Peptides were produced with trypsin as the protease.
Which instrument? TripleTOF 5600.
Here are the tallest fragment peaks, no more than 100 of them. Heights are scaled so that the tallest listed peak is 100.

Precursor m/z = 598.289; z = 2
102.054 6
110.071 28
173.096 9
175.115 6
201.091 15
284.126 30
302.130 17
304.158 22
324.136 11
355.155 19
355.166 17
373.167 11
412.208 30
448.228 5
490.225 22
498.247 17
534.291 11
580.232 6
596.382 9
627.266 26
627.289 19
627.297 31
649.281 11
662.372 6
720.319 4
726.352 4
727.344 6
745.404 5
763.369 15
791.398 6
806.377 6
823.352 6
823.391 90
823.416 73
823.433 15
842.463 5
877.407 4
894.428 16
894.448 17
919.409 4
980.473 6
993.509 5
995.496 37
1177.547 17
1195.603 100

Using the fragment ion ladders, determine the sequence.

The precursor, m/z 598.289 with charge state 2+, has neutral mass 1194.563 Da.

Beginning at water plus a proton (19.018), read the y ions from the C-terminus:
y1 175.115: +156.097 = R
y2 304.158: +129.043 = E
y 490.225: +186.067 = a gap that could be W, or A + D, or E + G
y 627.289: +137.064 = H
y 726.352: +99.063 = V
y 823.416: +97.064 = P
y 894.448: +71.032 = A
y 995.496: +101.048 = T
From the last y ion up to MH+: 200.07 = a gap that could be A + E

b ladder, read from the N-terminal end, beginning with a proton (1.007):
b2 201.091: +200.084 = a gap that could be A + E
b3 302.130: +101.039 = T
b4 373.167: +71.037 = A
b 763.369: +390.202 = a stretch that the mass alone does not identify
Taking water and the last b ion from MH+ leaves 414.19 = a stretch that the mass alone does not identify

Across the two ladders, b 763.369 to the complement of y 490.225: 57.02 = G
Across the two ladders, b 763.369 to the complement of y 304.158: 129.05 = E

That gives [gap 200.084]TAPVHGEER; these steps do not settle the rest.

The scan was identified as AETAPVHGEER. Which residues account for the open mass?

AE weighs 200.080, for the gap of 200.084.
Total: 1194.563 Da calculated, 1194.563 Da from the precursor.

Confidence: secure
Peaks accounted for:
  102.054 imm(E)
  110.071 imm(H)
  173.096 a2
  175.115 y1
  201.091 b2
  284.126 b3-H2O
  302.130 b3
  304.158 y2
  355.166 b4-H2O
  373.167 b4
  412.208 y7^2+
  490.225 y4
  498.247 y9^2+
  627.289 y5
  726.352 y6
  763.369 b8
  806.377 y7-NH3
  823.416 y7
  877.407 y8-NH3
  894.448 y8
  995.496 y9